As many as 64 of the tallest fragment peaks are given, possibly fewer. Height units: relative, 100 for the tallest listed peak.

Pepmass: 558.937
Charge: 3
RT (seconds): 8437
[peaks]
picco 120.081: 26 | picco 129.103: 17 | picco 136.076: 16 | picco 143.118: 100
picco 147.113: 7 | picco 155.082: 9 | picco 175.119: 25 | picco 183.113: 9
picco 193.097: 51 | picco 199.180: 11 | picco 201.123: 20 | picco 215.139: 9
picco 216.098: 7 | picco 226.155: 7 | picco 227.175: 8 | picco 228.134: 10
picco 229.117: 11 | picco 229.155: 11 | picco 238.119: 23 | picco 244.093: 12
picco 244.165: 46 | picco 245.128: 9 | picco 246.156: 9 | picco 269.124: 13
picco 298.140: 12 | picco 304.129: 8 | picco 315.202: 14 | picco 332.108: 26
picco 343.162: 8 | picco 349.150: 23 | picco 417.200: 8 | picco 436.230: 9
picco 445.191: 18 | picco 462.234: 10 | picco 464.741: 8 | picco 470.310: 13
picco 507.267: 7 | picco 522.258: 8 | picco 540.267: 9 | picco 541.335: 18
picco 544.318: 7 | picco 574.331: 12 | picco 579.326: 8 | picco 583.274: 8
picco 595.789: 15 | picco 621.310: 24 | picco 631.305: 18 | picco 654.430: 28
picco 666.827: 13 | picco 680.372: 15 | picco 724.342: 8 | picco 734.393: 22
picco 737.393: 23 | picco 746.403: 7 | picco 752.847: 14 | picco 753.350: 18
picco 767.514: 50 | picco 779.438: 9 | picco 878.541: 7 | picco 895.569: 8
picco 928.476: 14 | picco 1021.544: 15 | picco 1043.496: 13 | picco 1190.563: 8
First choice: (cam)-LGDAAFDGHLNFNAR
ID confidence: 80%
Runners-up: anything else (20%)
Fragment ions:
immonium F: 120.081
a1+: 143.118
y1+: 175.119
b2+: 228.134
internal-GDA: 244.093
y2+: 246.156
b3+: 343.162
y7++: 436.230
y8++: 464.741
y4+: 507.267
y9++: 522.258
y10++: 595.789
y5+: 621.310
y11++: 631.305
y12++: 666.827
y13++: 724.342
y6+: 734.393
y14++: 752.847
y14++ 13C: 753.350
y8+: 928.476
y9+: 1043.496
y10+: 1190.563

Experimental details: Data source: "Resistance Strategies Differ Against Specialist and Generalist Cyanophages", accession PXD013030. Protein digestion was performed with trypsin. How were the spectra acquired? On Q Exactive, using HCD.